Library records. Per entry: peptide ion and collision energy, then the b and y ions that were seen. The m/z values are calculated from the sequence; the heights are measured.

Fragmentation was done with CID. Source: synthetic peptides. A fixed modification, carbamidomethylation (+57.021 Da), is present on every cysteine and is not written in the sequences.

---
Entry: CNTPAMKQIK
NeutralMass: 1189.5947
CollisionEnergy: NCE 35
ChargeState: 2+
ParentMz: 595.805
peaks:
  260.197: 75  # y2
  275.081: 256  # b2
  324.199: 11  # y5²⁺
  376.129: 296  # b3
  388.255: 100  # y3
  402.181: 22  # b7²⁺
  408.244: 68  # y7²⁺
  458.768: 167  # y8²⁺
  466.210: 73  # b8²⁺
  473.181: 364  # b4
  515.789: 105  # y9²⁺
  516.350: 184  # y4
  522.752: 59  # b9²⁺
  544.218: 102  # b5
  647.391: 110  # y5
  675.259: 36  # b6
  718.428: 72  # y6
  803.354: 52  # b7
  815.481: 1000  # y7
  916.528: 253  # y8
  931.412: 90  # b8
  1030.571: 2  # y9
  1044.496: 254  # b9

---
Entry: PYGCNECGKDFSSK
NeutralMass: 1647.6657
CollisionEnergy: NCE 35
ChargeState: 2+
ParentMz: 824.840
peaks:
  234.145: 37  # y2
  261.123: 162  # b2
  318.145: 120  # b3
  321.177: 164  # y3
  384.698: 28  # y7²⁺
  468.245: 799  # y4
  478.175: 84  # b4
  529.235: 27  # y9²⁺
  533.708: 65  # b9²⁺
  583.272: 269  # y5
  586.256: 76  # y10²⁺
  591.221: 34  # b10²⁺
  592.218: 116  # b5
  664.755: 50  # b11²⁺
  694.782: 1000  # y12²⁺
  708.271: 18  # b12²⁺
  711.367: 152  # y6
  721.261: 246  # b6
  751.787: 69  # b13²⁺
  768.389: 280  # y7
  776.314: 671  # y13²⁺
  881.292: 81  # b7
  928.419: 339  # y8
  938.313: 56  # b8
  1057.462: 203  # y9
  1066.408: 268  # b9
  1171.505: 325  # y10
  1181.435: 671  # b10
  1328.503: 209  # b11
  1331.536: 73  # y11
  1388.557: 287  # y12
  1415.536: 128  # b12
  1502.568: 9  # b13
  1551.620: 18  # y13

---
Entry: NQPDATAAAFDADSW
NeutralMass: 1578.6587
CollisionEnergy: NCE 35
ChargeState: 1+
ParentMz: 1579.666
peaks:
  455.188: 2  # b4
  478.193: 16  # y4
  526.226: 7  # b5
  593.220: 12  # y5
  627.273: 8  # b6
  698.310: 23  # b7
  740.289: 19  # y6
  769.348: 55  # b8
  811.326: 37  # y7
  840.385: 105  # b9
  882.363: 62  # y8
  953.400: 74  # y9
  987.453: 104  # b10
  1054.448: 52  # y10
  1102.480: 91  # b11
  1125.485: 42  # y11
  1173.517: 96  # b12
  1240.512: 3  # y12
  1288.544: 172  # b13
  1337.564: 1000  # y13
  1375.576: 186  # b14
  1465.623: 32  # y14